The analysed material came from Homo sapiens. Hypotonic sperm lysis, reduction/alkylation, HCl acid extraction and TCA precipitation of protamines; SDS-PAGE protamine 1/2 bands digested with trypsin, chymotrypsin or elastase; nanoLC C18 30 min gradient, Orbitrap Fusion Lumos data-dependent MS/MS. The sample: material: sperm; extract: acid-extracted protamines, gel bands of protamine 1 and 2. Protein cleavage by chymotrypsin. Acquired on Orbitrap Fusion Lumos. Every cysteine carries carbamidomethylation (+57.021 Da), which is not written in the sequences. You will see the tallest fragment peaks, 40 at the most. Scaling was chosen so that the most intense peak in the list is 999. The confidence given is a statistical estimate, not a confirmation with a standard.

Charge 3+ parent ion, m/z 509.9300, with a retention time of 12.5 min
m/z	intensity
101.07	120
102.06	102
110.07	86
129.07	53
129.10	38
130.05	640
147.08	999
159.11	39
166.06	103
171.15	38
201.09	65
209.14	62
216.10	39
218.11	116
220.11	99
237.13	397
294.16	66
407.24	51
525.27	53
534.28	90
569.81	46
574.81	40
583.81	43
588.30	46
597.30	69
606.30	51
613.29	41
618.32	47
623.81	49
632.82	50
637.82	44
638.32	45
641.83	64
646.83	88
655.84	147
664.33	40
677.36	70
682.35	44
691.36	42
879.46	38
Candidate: VHGLSKEQTSVSGAQ (confident, 99%)
Mods: none
Chemical formula: C63H106N20O24
Theoretical neutral mass: 1526.7689 Da
Bonds covered: 8 of 14
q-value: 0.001
Species: Homo sapiens
Neutral mass: 1526.768 Da
Specificity: one end was not made by the enzyme
Stretches of unproven order: V1-H2, S5-Q8, T9-S10, S12-G13
Fragment assignments: 101.07 imm Q; 102.06 imm E; 110.07 imm H; 129.07 y1-H2O; 130.05 y1-NH3; 147.08 y1; 201.09 y2-NH3; 209.14 a2; 216.10 internal SGA; 218.11 y2; 237.13 b2; 294.16 b3; 407.24 b4; 525.27 b10-H2O(2+); 534.28 b10(2+); 574.81 b11-H2O(2+); 583.81 b11(2+); 618.32 b12-H2O(2+); 646.83 b13-H2O(2+); 655.84 b13(2+); 682.35 b14-H2O(2+); 691.36 b14(2+); 879.46 b8